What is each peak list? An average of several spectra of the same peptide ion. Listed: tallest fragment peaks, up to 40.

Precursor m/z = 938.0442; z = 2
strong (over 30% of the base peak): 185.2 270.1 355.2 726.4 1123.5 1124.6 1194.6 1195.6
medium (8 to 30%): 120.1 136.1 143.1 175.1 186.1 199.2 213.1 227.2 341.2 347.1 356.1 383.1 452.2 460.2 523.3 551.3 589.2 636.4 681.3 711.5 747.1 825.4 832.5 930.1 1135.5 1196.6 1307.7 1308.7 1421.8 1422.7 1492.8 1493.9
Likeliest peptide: VLGIANIAGQIVHEITAR (near certain, 99%)
Modified residues: none
Monoisotopic mass: 1874.0738 Da
Share of listed intensity explained: 75%
Cleavages seen: 13 of 17
Order taken from the database: V1-L2, G9-I11, T16-A17
Fragment annotation: 175.1 [y1], 347.1 [y3], 460.2 [y4], 589.2 [y5], 726.4 [y6], 825.4 [y7], 1123.5 [y10], 1194.6 [y11], 1307.7 [y12], 1421.8 [y13], 711.5 [y13++], 1492.8 [y14], 747.1 [y14++], 832.5 [y16++], 213.1 [b2], 270.1 [b3], 383.1 [b4], 681.3 [b7], 551.3 [b6-NH3], 185.2 [a2], 355.2 [a4], 1124.6 [y10 iso1], 1195.6 [y11 iso1], 1308.7 [y12 iso1], 1422.7 [y13 iso1], 1493.9 [y14 iso1]

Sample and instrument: The analysed material came from Zea mays. For these spectra the fragmentation method was HCD. The fragment scans are low resolution (about ±0.5 m/z).